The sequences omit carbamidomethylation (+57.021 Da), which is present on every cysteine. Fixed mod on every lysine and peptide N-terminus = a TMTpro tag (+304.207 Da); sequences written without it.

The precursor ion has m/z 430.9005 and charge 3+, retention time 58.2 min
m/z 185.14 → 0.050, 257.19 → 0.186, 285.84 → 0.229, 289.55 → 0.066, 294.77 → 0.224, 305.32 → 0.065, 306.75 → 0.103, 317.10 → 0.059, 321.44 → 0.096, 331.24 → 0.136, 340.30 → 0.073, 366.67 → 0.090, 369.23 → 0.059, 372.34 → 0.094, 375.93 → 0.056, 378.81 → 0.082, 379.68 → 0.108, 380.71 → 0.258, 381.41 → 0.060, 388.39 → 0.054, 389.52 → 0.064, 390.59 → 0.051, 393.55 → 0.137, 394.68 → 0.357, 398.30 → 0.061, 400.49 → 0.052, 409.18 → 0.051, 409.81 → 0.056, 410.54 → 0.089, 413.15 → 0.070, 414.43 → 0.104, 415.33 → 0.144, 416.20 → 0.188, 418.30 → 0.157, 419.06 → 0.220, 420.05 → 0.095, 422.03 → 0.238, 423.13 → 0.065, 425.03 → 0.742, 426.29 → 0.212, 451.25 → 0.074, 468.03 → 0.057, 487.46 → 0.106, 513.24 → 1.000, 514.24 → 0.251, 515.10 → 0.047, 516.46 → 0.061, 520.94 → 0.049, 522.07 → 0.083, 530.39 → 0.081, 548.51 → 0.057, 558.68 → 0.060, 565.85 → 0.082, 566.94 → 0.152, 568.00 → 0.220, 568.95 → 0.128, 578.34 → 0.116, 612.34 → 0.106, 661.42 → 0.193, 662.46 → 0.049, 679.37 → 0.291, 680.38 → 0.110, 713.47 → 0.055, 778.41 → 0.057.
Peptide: ICTVSGHGR
Estimated confidence: 0.99
Formula: C47[13C]7H92N16[15N]2O16S
Monoisotopic mass: 1289.6835 Da
Error: -3.0 ppm
Backbone bonds with an ion: 7 of 8
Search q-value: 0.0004
Protein match: Obscurin-like protein 1 (OBSL1, O75147)
Residues: 592-600
Taxon: Homo sapiens
Precursor neutral mass: 1289.680 Da
Identified fragments: y3(2+) 185.14 | y5(2+) 257.19 | y6(2+) 306.75 | y3 369.23 | b4-H2O(2+) 380.71 | y4-NH3 409.18 | b1 418.30 | precursor-H2O(3+) 425.03 | y4 426.29 | y5 513.24 | y5+i 514.24 | b7(2+) 530.39 | b2 578.34 | y6 612.34 | b3 679.37 | b3+i 680.38 | y7 713.47 | b4 778.41

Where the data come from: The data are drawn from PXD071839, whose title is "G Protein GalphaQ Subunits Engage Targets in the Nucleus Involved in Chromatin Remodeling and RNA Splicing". The sample comes from Homo sapiens. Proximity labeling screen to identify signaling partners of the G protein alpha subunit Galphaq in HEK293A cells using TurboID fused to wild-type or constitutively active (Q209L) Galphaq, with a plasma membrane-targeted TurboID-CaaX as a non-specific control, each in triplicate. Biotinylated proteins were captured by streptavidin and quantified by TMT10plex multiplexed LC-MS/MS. Digestion protease: trypsin. The instrument in this experiment was Orbitrap Fusion; ions were fragmented by CID. MS2 resolution: low (0.5 m/z tolerance).